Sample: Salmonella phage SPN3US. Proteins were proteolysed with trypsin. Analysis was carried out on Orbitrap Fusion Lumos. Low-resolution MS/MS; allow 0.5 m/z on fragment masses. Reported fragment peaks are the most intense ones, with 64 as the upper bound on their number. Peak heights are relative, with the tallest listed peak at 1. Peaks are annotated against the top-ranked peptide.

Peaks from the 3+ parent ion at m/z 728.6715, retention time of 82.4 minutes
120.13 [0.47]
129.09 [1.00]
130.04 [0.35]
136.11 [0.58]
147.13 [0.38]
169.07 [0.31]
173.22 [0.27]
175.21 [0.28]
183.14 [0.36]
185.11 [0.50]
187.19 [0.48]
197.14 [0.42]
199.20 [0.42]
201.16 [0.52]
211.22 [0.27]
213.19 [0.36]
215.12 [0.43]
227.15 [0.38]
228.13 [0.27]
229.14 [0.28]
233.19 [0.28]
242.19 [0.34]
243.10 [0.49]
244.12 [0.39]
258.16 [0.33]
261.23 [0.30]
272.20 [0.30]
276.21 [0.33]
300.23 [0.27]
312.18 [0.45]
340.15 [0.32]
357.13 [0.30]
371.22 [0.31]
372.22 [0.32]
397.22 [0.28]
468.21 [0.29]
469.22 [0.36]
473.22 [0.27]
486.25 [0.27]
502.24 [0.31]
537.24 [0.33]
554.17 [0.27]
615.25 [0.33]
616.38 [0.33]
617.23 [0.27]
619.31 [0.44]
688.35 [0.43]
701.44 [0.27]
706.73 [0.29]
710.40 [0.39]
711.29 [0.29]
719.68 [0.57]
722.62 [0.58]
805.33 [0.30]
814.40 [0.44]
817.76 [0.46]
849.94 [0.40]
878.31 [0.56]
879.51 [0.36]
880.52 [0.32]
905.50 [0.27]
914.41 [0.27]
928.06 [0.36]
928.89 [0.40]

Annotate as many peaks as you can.
129.09 y(1)-H2O, 878.31 y(7), 120.13 immonium F, 849.94 y(14)++, 147.13 y(1), 537.24 y(4), 357.13 b(3), 468.21 b(4)-H2O, 914.41 y(15)++, 486.25 b(4), 905.50 y(15)-H2O++

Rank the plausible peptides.
  QDLEMEALTFKPEDWGM[Oxidation]K (prob. 95%)